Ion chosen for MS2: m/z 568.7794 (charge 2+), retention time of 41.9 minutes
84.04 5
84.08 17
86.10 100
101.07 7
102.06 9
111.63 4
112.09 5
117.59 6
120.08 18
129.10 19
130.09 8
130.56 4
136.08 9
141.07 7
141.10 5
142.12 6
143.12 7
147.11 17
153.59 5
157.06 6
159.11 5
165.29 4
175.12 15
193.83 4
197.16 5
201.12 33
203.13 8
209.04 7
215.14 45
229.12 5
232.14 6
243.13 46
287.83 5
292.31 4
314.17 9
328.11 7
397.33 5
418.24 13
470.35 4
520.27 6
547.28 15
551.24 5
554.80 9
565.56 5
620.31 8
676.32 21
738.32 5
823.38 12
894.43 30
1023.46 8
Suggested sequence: LEAFEESVGR [almost certain]
Precursor mass error: -5.9 ppm; Matched intensity: 57%; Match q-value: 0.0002; Protein: Lipoprotein SmpA/OmlA domain-containing protein (NITMOv2_4715, A0A0K2GJQ8); Position in protein: 26-35; Neutral mass: 1135.544 Da
Peak identities:
175.12,y1
232.14,y2
418.24,y4
547.28,y5
676.32,y6
823.38,y7
894.43,y8
243.13,b2
314.17,b3
215.14,a2
84.04,imm. E-H2O
86.10,imm. L/I
102.06,imm. E
112.09,imm. R-NH3
120.08,imm. F

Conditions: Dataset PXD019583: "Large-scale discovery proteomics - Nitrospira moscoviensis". The biological material was derived from Nitrospira moscoviensis. Recorded for this sample: run type: fraction series; strain: M-1; genome: NZ_CP011801.1; material: cells; medium: NOB mineral salts medium with nitrite; setting: membrane bioreactor, steady state; extract: soluble protein fraction, high pH reversed-phase fractionated; fraction: high pH fraction 2. Enzyme: trypsin. For these measurements the instrument was Q Exactive.